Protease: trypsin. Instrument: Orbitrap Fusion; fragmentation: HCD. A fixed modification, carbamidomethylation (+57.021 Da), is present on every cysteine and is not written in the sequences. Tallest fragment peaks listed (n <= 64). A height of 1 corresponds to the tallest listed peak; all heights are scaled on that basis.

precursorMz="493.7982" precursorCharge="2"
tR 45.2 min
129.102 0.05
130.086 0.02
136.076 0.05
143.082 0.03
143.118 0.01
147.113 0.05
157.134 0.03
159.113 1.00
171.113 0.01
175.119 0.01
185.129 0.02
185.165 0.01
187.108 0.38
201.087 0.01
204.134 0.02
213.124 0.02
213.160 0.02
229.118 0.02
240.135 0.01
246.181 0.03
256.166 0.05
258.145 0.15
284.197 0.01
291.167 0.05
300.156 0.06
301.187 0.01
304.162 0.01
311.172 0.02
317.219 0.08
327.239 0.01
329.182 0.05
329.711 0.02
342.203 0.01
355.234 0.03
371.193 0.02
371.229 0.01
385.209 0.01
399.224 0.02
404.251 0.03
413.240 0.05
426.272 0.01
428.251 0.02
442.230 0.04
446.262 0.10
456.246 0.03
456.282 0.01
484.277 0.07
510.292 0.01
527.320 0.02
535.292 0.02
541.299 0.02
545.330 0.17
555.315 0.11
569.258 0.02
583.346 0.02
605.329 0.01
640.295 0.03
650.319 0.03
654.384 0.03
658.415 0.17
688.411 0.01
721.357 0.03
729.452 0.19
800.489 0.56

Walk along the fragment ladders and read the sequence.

The uncharged mass of the precursor at m/z 493.7982 (2+) is 985.582 Da.

y series (read from the C-terminus; start 19.018, water plus a proton):
y1 147.113: +128.095 = K
y2 246.181: +99.068 = V
y3 317.219: +71.038 = A
y4 446.262: +129.043 = E
y5 545.330: +99.068 = V
y6 658.415: +113.085 = L/I
y7 729.452: +71.037 = A
y8 800.489: +71.037 = A
MH+ exceeds the last y ion by 186.10, corresponding to a gap that may be S + V (this step gives no order)

b ions: N-terminus first, starting mass one proton (1.007):
b2 187.108: +186.101 = a gap that may be S + V (this step gives no order)
b3 258.145: +71.037 = A
b4 329.182: +71.037 = A

Reading, N- to C-terminus: [gap 186.101]AALVEAVK (unresolved stretches are given as masses). Each L may be isoleucine.

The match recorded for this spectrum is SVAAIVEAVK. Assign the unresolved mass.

SV accounts for the 186.101 gap (calc. 186.100).
Total: 985.581 Da calculated, 985.582 Da from the precursor.

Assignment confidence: 0.99
Ion assignments:
mz,ion
147.11,y1
246.18,y2
317.22,y3
446.26,y4
545.33,y5
658.42,y6
329.71,y6++
729.45,y7
800.49,y8
187.11,b2
258.15,b3
329.18,b4
129.10,y1-H2O
130.09,y1-NH3
428.25,y4-H2O
527.32,y5-H2O
240.14,b3-H2O
311.17,b4-H2O
159.11,a2
301.19,a4
143.08,internal AA
143.12,internal VA-CO
157.13,internal AI-CO
171.11,internal VA
185.13,internal AI
185.17,internal IV-CO
201.09,internal EA
213.16,internal IV
229.12,internal VE
256.17,internal AAI
284.20,internal AIV
300.16,internal VEA
342.20,internal IVE
355.23,internal VAAI
399.22,internal VEAV
413.24,internal AIVE